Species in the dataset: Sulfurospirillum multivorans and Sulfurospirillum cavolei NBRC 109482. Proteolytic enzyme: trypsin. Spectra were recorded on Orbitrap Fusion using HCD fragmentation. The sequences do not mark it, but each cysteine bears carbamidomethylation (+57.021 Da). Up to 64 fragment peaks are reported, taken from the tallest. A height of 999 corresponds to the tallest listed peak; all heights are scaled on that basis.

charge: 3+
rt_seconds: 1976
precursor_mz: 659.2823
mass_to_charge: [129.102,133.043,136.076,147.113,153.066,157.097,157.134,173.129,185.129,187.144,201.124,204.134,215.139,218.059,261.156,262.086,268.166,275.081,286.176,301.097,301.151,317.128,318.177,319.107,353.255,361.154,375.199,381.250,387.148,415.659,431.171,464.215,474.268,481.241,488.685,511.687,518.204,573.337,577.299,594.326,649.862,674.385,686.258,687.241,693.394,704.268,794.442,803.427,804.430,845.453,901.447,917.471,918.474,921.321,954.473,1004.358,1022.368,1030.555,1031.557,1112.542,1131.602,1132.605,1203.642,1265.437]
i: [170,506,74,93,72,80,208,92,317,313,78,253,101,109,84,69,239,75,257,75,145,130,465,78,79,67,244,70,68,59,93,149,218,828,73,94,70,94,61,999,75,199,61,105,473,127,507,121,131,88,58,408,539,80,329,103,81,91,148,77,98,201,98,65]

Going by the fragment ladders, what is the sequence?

Since the precursor at m/z 659.2823 has charge 3+, its neutral mass is 1974.825 Da.

Beginning at water plus a proton (19.018), read the y ions from the C-terminus:
y1 147.113: +128.095 = K
y2 204.134: +57.021 = G
y3 318.177: +114.043 = N
y4 481.241: +163.064 = Y
y5 594.326: +113.085 = L/I
y6 693.394: +99.068 = V
y7 794.442: +101.048 = T
y8 954.473: +160.031 = C(+57.02)
y10 1112.542: +158.069 = maybe A + S, or G + T; order not shown
Mass difference, last y ion to MH+: 863.29 = a gap, not read here

Beginning at a proton (1.007), read the b ions from the N-terminus:
b? 157.097: +156.090 = maybe R, or G + V; order not shown
b? 317.128: +160.031 = C(+57.02)
b? 431.171: +114.043 = N
b? 518.204: +87.033 = S
b? 704.268: +186.064 = maybe W, or A + D, or E + G; order not shown
b? 921.321: +217.053 = maybe C(+57.02) + G; order not shown
b? 1022.368: +101.047 = T

Joining the ladders at b 704.268 and y 1112.542: 160.03 = C(+57.02)
Joining the ladders at b 921.321 and y 1112.542: 57.02 = G

Reading, N- to C-terminus: <156.090>CNS<186.064>CGTCTVLYNGK (unresolved stretches are given as masses). Mass does not tell L from I, so L stands for either.

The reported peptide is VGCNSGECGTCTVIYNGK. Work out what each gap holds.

VG accounts for the 156.090 gap (calc. 156.090).
GE accounts for the 186.064 gap (calc. 186.064).
The peptide's calculated mass is 1974.823 Da.

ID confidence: 0.99
Assignments: [(147.113, "y1"), (204.134, "y2"), (318.177, "y3"), (481.241, "y4"), (594.326, "y5"), (693.394, "y6"), (794.442, "y7"), (954.473, "y8"), (1112.542, "y10"), (157.097, "b2"), (317.128, "b3"), (431.171, "b4"), (518.204, "b5"), (704.268, "b7"), (921.321, "b9"), (1022.368, "b10"), (301.151, "y3-NH3"), (464.215, "y4-NH3"), (577.299, "y5-NH3"), (686.258, "b7-H2O"), (687.241, "b7-NH3"), (1004.358, "b10-H2O"), (1265.437, "b12-H2O"), (129.102, "a2"), (173.129, "internal TV-CO"), (201.124, "internal TV"), (218.059, "internal GC"), (262.086, "internal TC"), (275.081, "internal CN"), (301.097, "internal CGT-H2O"), (319.107, "internal CGT"), (361.154, "internal CTV"), (133.043, "immonium C(cam)"), (136.076, "immonium Y")]
Probably mixed in: IATINETVVNNK (2+), giving b2 185.129, y2 261.156, b3 286.176, y3 375.199, y4 474.268, y5 573.337, y6 674.385, y7 803.427, y8 917.471, y9 1030.555, y10 1131.602